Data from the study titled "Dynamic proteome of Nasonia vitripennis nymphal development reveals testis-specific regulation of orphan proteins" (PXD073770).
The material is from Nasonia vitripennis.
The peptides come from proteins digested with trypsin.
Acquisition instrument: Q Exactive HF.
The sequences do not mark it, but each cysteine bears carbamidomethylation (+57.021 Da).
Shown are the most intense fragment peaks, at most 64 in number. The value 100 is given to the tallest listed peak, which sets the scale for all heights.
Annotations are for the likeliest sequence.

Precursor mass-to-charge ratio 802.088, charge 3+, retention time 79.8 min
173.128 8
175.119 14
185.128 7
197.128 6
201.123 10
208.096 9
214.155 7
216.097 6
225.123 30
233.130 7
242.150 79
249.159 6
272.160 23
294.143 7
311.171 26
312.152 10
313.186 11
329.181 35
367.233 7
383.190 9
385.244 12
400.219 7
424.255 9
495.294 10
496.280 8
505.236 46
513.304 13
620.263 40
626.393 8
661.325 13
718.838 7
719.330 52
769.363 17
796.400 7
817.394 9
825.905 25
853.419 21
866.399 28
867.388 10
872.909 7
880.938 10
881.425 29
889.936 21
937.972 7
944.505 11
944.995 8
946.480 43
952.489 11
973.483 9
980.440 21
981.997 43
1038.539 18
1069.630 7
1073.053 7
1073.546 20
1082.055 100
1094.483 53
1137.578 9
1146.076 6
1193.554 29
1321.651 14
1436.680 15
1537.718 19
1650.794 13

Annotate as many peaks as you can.
- y1 +R, 175.12
- y4 +SNE, 505.24
- y5 +D, 620.26
- y6 +V, 719.33
- y7 +F, 866.40
- y8 +N, 980.44
- y9 +N, 1094.48
- y10 +V, 1193.55
- y11 +K, 1321.65
- y11(2+), 661.33
- y12 +D, 1436.68
- y12(2+), 718.84
- y13 +T, 1537.72
- y13(2+), 769.36
- y14 +L, 1650.79
- y14(2+), 825.91
- y15(2+) +Q, 889.94
- y16(2+) +L, 946.48
- y17(2+) +A, 982.00
- y18(2+) +L, 1038.54
- y19(2+) +S, 1082.06
- y20(2+) +Q, 1146.08
- b2 +LQ, 242.15
- b3 +S, 329.18
- b5 +LA, 513.30
- b6 +L, 626.39
- y14-17(2+), 817.39
- y15-18(2+), 880.94
- y15-17(2+), 881.43
- y16-17(2+), 937.97
- y17-17(2+), 973.48
- y19-18(2+), 1073.05
- y19-17(2+), 1073.55
- y20-17(2+), 1137.58
- b2-17, 225.12
- b3-18, 311.17
- b3-17, 312.15
- b4-18, 424.26
- b5-18, 495.29
- b5-17, 496.28
- a2, 214.16
- SL-28 internal, 173.13
- LA internal, 185.13
- SL internal, 201.12
- QS internal, 216.10
- SLA internal, 272.16
- ALQ internal, 313.19
- SLAL internal, 385.24
- QSLA internal, 400.22

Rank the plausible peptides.
LQSLALQLTDKVNNFVDSNER, probability 0.99